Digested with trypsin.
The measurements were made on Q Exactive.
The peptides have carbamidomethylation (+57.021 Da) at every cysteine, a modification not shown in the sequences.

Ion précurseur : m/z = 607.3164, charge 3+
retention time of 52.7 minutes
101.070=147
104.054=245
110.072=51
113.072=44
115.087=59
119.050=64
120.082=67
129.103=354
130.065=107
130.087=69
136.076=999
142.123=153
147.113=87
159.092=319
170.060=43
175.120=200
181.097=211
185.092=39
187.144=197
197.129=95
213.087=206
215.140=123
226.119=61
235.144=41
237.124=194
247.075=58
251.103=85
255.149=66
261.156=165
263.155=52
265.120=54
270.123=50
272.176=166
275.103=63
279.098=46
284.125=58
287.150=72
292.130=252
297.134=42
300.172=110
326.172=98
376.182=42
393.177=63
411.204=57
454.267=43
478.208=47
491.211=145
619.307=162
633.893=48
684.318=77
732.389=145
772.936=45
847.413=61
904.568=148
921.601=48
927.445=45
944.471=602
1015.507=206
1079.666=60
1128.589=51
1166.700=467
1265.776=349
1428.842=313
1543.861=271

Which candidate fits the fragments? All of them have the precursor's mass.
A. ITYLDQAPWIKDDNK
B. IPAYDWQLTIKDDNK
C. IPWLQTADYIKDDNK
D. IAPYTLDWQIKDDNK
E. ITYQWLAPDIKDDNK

Answer: E

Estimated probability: 99%
Fragment assignments: 101.070 imm(Q), 129.103 y1-H2O, 130.087 y1-NH3, 136.076 imm(Y), 147.113 y1, 159.092 imm(W), 187.144 a2, 197.129 b2-H2O, 215.140 b2, 261.156 y2, 284.125 int. APD, 326.172 int. PDI, 376.182 y3, 393.177 int. TYQ, 454.267 int. PDIK, 478.208 int. YQW, 491.211 y4, 619.307 y5, 684.318 int. PDIKDD, 732.389 y6, 847.413 y7, 927.445 y8-NH3, 944.471 y8, 1015.507 y9, 1128.589 y10
Probable second peptide in the scan: SGMDYVSASPLRVPIAR/3 at m/z 606.99, with 175.120 y1, 921.601 y8, 1079.666 y10, 1166.700 y11, 1265.776 y12, 1428.842 y13, 1543.861 y14